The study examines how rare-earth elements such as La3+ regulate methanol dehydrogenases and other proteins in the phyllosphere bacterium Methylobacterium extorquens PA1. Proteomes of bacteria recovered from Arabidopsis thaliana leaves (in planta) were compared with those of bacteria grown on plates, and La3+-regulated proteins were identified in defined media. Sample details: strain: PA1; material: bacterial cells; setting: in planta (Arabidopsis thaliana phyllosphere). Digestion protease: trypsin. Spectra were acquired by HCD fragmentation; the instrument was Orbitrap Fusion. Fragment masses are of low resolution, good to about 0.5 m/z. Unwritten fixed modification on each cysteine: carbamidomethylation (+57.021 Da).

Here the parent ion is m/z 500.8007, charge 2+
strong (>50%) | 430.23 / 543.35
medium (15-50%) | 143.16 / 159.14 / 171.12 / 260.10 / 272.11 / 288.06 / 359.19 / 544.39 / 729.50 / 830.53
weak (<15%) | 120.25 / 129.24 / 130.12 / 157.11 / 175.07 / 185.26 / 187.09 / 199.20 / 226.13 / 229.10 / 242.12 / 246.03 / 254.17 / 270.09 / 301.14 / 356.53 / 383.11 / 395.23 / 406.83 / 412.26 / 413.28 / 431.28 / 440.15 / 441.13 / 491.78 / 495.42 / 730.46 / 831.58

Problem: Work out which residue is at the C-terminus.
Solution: That is arginine (R).

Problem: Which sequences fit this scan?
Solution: GLTWLAIAR [high, 99%]

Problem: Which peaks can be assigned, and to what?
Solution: y5 = 543.35, y4 = 430.23, a2 = 143.16, y6 = 729.50, y7 = 830.53, immonium W = 159.14, y5 13C = 544.39, b3 = 272.11, b2 = 171.12, y3 = 359.19, y4-H2O = 412.26, y1 = 175.07, y2 = 246.03, precursor-H2O^2 = 491.78, y4 13C = 431.28, b3-H2O = 254.17, y6 13C = 730.46, b4-H2O = 440.15, y7-H2O^2 = 406.83, y7 13C = 831.58, y2-NH3 = 229.10, y1-H2O = 157.11

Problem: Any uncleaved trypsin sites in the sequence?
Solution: None.

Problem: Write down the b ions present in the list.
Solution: b2 and b3.